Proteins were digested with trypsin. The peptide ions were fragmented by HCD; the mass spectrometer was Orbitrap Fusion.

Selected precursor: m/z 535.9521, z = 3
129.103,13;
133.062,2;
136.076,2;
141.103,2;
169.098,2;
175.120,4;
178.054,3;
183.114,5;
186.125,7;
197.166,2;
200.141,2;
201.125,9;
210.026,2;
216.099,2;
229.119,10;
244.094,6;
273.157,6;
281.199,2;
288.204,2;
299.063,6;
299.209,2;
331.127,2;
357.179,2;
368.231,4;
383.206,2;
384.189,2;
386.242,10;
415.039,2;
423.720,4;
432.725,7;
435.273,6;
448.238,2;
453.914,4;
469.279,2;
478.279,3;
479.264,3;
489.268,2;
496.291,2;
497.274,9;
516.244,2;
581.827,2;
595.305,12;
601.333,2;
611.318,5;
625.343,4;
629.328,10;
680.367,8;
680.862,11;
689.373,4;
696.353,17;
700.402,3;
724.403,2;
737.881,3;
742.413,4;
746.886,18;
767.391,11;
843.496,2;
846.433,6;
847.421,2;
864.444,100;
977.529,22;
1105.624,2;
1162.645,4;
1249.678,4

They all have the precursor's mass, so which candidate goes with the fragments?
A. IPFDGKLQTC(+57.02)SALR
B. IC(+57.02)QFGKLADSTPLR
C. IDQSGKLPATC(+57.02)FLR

C
Ion types: b and y; matched: 3 for A, 3 for B and 21 for C.

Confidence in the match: 99%
Assigned peaks: PA-CO internal at 141.10 | PA internal at 169.10 | y1 at 175.12 | GK internal at 186.13 | a2 at 201.13 | QS internal at 216.10 | b2 at 229.12 | DQ internal at 244.09 | SGK internal at 273.16 | y2 at 288.20 | GKL internal at 299.21 | DQS internal at 331.13 | b3 at 357.18 | SGKL internal at 386.24 | y7-H2O++ at 423.72 | y7++ at 432.73 | y3 at 435.27 | y8++ at 489.27 | b10-H2O++ at 497.27 | y10++ at 581.83 | y4 at 595.31 | a6 at 601.33 | b6-H2O at 611.32 | y11++ at 625.34 | b6 at 629.33 | y12-H2O++ at 680.37 | y12-NH3++ at 680.86 | y12++ at 689.37 | y5 at 696.35 | b7-H2O at 724.40 | y13-H2O++ at 737.88 | b7 at 742.41 | y13++ at 746.89 | y6 at 767.39 | y7-H2O at 846.43 | y7-NH3 at 847.42 | y7 at 864.44 | y8 at 977.53 | y9 at 1105.62 | y10 at 1162.65 | y11 at 1249.68